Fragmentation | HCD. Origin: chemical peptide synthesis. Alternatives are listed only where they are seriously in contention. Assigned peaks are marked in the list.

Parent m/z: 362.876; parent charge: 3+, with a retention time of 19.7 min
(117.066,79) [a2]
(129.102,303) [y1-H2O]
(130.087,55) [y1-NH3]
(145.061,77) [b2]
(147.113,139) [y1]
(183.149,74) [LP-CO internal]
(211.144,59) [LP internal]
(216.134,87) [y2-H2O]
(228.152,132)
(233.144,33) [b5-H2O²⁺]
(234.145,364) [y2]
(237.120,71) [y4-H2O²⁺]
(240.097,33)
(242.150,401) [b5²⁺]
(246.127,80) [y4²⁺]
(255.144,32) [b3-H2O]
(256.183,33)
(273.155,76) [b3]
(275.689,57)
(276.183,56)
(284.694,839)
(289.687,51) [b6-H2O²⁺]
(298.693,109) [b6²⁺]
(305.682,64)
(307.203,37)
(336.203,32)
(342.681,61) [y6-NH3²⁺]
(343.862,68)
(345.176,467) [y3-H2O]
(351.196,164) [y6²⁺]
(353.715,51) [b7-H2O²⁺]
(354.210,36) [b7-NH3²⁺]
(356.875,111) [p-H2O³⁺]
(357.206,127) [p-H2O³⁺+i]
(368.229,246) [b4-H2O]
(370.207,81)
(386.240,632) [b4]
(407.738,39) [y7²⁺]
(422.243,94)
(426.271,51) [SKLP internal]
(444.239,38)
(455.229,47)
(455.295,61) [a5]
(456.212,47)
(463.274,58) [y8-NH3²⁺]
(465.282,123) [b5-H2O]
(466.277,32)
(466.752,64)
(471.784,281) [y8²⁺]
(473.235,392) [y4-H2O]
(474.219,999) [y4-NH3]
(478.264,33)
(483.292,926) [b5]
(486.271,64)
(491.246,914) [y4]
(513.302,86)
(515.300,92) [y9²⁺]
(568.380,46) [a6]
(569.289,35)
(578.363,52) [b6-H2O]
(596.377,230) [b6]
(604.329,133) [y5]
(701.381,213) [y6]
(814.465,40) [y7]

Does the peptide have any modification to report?
None to report.

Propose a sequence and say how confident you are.
GSKLPLQESK
Match confidence: 99%

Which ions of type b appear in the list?
b2, b3, b4, b5 and b6.

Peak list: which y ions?
y1, y2, y4, y5, y6, y7, y8 and y9.

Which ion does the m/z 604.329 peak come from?
The m/z 604.329 peak is y5, meaning the last 5 residues (LQESK), charge 1+.

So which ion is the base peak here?
That's y4-NH3 at m/z 474.219, in other words the last 4 residues (QESK), charge 1+ after loss of ammonia.